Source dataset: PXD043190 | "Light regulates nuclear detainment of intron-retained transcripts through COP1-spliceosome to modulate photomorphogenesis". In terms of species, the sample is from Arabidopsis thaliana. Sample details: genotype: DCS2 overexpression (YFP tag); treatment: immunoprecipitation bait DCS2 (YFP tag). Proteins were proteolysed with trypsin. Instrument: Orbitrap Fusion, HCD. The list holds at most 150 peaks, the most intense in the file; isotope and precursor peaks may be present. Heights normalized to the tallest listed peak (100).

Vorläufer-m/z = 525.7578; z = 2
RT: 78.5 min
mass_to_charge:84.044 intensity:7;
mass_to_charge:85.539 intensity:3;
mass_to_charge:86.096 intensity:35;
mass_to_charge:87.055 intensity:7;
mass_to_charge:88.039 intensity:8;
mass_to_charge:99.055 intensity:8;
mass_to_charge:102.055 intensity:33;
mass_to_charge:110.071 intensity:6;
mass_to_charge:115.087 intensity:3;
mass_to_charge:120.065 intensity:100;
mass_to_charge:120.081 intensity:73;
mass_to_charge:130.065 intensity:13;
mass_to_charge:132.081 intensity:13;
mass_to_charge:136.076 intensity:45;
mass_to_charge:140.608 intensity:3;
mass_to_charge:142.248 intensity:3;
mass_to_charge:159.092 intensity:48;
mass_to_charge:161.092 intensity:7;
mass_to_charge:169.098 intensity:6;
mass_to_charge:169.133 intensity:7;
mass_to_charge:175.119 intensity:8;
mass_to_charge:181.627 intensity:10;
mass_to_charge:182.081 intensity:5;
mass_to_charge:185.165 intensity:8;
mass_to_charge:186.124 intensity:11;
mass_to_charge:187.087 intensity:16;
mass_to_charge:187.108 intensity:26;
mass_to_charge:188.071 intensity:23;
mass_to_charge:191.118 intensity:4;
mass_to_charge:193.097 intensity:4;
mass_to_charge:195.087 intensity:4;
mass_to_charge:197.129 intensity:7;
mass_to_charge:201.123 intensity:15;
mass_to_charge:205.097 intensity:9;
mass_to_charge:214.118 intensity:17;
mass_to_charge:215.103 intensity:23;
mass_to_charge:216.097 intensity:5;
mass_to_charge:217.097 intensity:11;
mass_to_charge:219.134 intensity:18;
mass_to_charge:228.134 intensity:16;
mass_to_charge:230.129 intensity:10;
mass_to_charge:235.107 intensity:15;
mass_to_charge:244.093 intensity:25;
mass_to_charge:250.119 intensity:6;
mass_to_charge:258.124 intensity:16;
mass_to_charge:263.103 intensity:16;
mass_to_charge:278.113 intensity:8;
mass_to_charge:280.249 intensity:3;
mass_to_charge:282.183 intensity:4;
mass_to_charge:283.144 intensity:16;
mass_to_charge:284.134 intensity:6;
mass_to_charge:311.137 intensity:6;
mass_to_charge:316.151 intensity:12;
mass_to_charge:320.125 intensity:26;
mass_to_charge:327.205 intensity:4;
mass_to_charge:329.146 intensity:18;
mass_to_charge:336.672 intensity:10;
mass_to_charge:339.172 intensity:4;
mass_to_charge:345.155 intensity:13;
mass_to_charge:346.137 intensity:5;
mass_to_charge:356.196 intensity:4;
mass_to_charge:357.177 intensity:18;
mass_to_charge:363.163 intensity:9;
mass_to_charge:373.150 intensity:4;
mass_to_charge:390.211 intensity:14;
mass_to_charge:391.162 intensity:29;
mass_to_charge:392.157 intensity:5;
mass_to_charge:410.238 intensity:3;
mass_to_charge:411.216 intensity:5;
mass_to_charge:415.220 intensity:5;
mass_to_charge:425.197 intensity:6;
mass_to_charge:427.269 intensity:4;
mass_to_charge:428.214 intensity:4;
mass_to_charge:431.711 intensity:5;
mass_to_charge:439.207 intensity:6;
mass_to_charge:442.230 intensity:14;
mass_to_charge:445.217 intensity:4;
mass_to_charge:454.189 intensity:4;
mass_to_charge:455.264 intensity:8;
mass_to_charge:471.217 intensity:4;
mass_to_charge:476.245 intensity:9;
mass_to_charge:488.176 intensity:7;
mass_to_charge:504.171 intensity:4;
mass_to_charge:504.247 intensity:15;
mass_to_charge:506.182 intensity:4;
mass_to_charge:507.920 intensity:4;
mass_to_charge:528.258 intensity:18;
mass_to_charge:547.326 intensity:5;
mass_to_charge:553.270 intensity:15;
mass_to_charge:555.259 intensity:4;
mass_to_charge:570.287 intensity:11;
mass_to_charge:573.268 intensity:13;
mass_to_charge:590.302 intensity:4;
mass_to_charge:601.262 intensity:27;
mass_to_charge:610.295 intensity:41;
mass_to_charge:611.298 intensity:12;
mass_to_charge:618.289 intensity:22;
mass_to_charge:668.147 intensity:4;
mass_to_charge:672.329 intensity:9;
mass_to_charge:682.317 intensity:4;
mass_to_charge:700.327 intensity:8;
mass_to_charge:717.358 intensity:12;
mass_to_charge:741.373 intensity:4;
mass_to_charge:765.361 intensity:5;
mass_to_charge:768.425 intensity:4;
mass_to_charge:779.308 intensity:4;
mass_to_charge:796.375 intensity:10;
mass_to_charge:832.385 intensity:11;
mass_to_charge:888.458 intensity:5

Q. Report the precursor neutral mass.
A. It is 1049.501 Da, since (m/z − 1.00728) × 2 gives that value.

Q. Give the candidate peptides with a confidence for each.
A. FDGALNVDVT
ID confidence: 99%

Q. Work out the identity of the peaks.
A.
* 86.096 = immonium L/I
* 87.055 = immonium N
* 88.039 = immonium D
* 102.055 = y1-18
* 120.065 = y1
* 120.081 = immonium F
* 201.123 = y2-18
* 219.134 = y2
* 235.107 = a2
* 244.093 = internal-DGA
* 263.103 = b2
* 316.151 = y3-18
* 320.125 = b3
* 327.205 = internal-LNV
* 329.146 = internal-NVD
* 356.196 = internal-GALN
* 357.177 = internal-DGAL
* 373.150 = b4-18
* 391.162 = b4
* 415.220 = y4-18
* 428.214 = internal-NVDV
* 442.230 = internal-LNVD
* 504.247 = b5
* 601.262 = b6-17
* 618.289 = b6
* 700.327 = b7-17
* 717.358 = b7
* 832.385 = b8

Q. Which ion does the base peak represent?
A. m/z 120.065 is assigned as y1, that is, the last residue (T), charge 1+.